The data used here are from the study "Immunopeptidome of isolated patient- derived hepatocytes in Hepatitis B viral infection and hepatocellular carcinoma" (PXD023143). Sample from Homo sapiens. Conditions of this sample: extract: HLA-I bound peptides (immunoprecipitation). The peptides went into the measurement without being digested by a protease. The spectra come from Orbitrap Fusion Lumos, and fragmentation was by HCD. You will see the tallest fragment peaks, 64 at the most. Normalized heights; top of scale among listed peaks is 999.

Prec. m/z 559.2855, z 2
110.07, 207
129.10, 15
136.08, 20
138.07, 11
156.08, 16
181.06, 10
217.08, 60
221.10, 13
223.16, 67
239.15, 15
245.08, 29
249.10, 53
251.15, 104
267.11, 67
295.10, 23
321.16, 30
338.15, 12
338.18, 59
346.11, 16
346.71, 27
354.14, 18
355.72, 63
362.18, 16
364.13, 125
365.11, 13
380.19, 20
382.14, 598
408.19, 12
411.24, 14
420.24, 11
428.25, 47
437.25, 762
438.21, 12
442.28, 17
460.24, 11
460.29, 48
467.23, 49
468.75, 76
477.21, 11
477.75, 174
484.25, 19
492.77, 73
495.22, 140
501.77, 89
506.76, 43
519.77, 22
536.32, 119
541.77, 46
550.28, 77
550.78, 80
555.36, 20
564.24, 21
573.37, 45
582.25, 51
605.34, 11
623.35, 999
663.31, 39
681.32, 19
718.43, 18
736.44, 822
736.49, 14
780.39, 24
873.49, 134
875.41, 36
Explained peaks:
y2 +RY: 338.18
y3 +V: 437.25
y4 +V: 536.32
y5 +S: 623.35
y6 +L: 736.44
y7 +H: 873.49
y8^2 +E: 501.77
b2 +DE: 245.08
b3 +H: 382.14
b4 +L: 495.22
b5 +S: 582.25
b6 +V: 681.32
b7 +V: 780.39
b8^2 +R: 468.75
y2-NH3: 321.16
y5-H2O: 605.34
y6-H2O: 718.43
y7-H2O^2: 428.25
y8-H2O^2: 492.77
b3-H2O: 364.13
b4-H2O: 477.21
b5-H2O: 564.24
b6-H2O: 663.31
b8-NH3^2: 460.24
a2: 217.08
a3: 354.14
a4: 467.23
p-H2O^2: 550.28
p-NH3^2: 550.78
internal HL-CO: 223.16
internal EH-H2O: 249.10
internal HL: 251.15
internal EH: 267.11
internal EHL-H2O: 362.18
internal EHL: 380.19
internal SVVR: 442.28
immonium H: 110.07
immonium Y: 136.08
Peptide call: DEHLSVVRY, probability 99%
Mods: none; Formula: C49H76N14O16; Calculated monoisotopic mass: 1116.5564 Da; Matched intensity: 87%; Cleavages seen: 8 of 8; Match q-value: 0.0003; From protein: Cytosolic Fe-S cluster assembly factor NUBP1 (NUBP1, P53384)